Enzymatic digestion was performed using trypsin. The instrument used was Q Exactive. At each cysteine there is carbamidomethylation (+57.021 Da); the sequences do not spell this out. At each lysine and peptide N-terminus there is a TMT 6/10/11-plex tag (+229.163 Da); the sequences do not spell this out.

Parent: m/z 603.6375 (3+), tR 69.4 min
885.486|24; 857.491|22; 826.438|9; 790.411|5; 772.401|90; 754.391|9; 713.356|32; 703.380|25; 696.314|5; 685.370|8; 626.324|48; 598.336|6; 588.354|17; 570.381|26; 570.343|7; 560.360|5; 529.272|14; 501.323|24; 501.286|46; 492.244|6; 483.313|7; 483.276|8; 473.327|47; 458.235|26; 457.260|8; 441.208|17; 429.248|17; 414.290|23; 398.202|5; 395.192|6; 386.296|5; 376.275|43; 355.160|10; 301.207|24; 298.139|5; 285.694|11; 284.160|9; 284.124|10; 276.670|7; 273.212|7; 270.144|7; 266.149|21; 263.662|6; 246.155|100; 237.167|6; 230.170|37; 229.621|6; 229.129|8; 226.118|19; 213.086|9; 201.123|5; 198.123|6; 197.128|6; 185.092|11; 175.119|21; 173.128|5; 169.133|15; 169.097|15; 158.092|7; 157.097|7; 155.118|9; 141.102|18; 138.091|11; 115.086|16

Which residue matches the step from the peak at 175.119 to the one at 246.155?
Measured gap 71.036 versus residue mass 71.037: a match to alanine (A).

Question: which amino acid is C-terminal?
Arginine, i.e. R.

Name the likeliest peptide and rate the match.
ALSSDS[Phospho]ILSPAPDAR
Estimated confidence: good, 95%

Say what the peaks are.
int(PA-CO) at 141.102 | int(SP-CO) at 157.097 | y1-NH3 at 158.092 | int(PA) at 169.097 | int(LS-CO) at 173.128 | y1 at 175.119 | int(SP) at 185.092 | int(LS) at 201.123 | int(PD) at 213.086 | y2-NH3 at 229.129 | y4++ at 229.621 | whole tag at 230.170 | y2 at 246.155 | int(PAP) at 266.149 | a1 at 273.212 | int(APD) at 284.124 | b1 at 301.207 | int(APDA) at 355.160 | a2 at 386.296 | b2 at 414.290 | y4-NH3 at 441.208 | y4 at 458.235 | a3 at 473.327 | b3-H2O at 483.313 | b3 at 501.323 | y5 at 529.272 | a4 at 560.360 | b4-H2O at 570.343 | b4 at 588.354 | y6 at 626.324 | b5-H2O at 685.370 | b5 at 703.380 | y7 at 713.356 | b6-H3PO4 at 772.401 | y8 at 826.438 | b7-H3PO4 at 885.486